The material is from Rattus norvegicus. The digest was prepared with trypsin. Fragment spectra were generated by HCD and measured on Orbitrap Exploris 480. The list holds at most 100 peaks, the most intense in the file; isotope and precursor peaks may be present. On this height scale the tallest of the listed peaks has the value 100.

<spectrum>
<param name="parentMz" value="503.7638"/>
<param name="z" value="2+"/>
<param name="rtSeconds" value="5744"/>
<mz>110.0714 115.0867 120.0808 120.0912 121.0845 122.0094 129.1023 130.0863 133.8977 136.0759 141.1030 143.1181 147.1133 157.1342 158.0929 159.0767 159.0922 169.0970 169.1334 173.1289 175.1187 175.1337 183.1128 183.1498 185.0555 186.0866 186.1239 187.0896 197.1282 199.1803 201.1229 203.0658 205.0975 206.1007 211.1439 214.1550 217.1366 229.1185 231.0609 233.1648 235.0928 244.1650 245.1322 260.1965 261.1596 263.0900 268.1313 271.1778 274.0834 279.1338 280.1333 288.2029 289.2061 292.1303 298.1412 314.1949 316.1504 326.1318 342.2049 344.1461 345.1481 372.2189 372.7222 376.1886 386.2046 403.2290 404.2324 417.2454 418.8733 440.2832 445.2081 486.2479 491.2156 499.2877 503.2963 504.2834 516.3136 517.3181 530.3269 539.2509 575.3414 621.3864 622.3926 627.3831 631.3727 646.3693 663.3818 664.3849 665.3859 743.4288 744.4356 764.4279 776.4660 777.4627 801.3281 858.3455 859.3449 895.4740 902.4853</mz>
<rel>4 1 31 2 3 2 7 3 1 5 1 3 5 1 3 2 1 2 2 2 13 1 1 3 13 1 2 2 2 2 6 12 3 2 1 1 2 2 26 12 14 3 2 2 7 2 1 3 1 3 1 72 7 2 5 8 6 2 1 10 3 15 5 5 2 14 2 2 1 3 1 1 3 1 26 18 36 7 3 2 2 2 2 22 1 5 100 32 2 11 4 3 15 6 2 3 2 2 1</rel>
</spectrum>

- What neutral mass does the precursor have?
  1005.513 Da, which is the difference m/z − 1.00728 multiplied by 2.

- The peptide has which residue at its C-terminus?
  Arginine, written R.

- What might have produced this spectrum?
  DDIFLDLR, 0.99

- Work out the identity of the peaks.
  663.38 = y5 | 288.20 = y2 | 516.31 = y4 | 664.38 = y5 M+1 | 120.08 = immonium F | 231.06 = b2 | 776.47 = y6 | 403.23 = y3 | 175.12 = y1 | 203.07 = a2 | 233.16 = IF-CO internal | 344.15 = b3 | 261.16 = IF internal | 517.32 = y4 M+1 | 289.21 = y2 M+1 | 777.46 = y6 M+1 | 316.15 = a3 | 201.12 = DI-CO internal | 376.19 = DIF internal | 271.18 = y2-NH3 | 158.09 = y1-NH3 | 121.08 = immonium F M+1 | 345.15 = b3 M+1 | 491.22 = b4 | 386.20 = y3-NH3 | 229.12 = DI internal | 404.23 = y3 M+1 | 665.39 = y5 M+2 | 326.13 = b3-H2O | 499.29 = y4-NH3 | 342.20 = LDL internal

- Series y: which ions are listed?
  y1, y2, y3, y4, y5 and y6.